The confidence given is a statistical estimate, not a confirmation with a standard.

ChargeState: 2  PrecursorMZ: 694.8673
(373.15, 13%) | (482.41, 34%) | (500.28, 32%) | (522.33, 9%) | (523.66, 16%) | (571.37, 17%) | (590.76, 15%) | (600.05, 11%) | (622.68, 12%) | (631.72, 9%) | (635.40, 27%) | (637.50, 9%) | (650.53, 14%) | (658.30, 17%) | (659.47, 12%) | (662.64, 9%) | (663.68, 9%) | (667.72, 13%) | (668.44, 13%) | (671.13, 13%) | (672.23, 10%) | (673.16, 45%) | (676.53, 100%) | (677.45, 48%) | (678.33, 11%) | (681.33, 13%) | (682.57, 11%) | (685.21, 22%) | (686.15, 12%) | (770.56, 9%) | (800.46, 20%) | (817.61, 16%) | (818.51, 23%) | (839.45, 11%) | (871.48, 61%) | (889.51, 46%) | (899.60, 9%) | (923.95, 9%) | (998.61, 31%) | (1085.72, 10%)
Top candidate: GVETIANDVVSLAT
Match confidence: 99%
PTMs: none | Calculated mass: 1387.7195 Da | Precursor mass error: +0.4 ppm | Intensity explained: 29% | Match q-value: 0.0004 | Organism: Homo sapiens | Residues the ladder does not order: G1-I5, N7-D8, S11-T14
Ion assignments: 889.51 is y9, 482.41 is b5-18, 500.28 is b5, 998.61 is b10, 818.51 is y8, 800.46 is b8, 571.37 is b6, 668.44 is b7-17, 1085.72 is b11 or y11-18, 899.60 is b9

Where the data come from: This one is from Homo sapiens. CARPID: dCasRx-guided biotin ligase labelling of lncRNA-proximal proteins in HEK293T cells, streptavidin enrichment of biotinylated proteins, digestion and quantitative LC-MS/MS. Sample details: strain: HEK293T; material: cells; treatment: bait: MALAT1-targeting guide RNA; method: CARPID proximity labelling, LC-MS/MS. Proteolytic enzyme: trypsin. Expect fragment mass errors of up to 0.5 m/z.